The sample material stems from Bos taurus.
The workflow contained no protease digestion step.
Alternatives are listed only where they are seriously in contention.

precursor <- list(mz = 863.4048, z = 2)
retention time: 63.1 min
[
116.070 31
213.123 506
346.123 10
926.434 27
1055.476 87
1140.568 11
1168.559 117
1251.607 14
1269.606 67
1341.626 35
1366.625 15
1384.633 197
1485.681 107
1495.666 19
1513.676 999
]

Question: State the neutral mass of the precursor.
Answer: 1724.795 Da, found by subtracting 1.00728 from the m/z and multiplying the difference by 2.

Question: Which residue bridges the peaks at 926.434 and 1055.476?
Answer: Gap: 129.042 | Match: glutamate (E) | Residue mass: 129.043

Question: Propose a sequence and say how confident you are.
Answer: GDSSIRYFEITDEPP 99%

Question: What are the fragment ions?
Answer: 116.07 (y1) | 213.12 (y2) | 346.12 (internal TDE) | 926.43 (b8) | 1055.48 (b9) | 1140.57 (a10) | 1168.56 (b10) | 1251.61 (b11-H2O) | 1269.61 (b11) | 1366.63 (b12-H2O) | 1384.63 (b12) | 1485.68 (a13) | 1495.67 (b13-H2O) | 1513.68 (b13)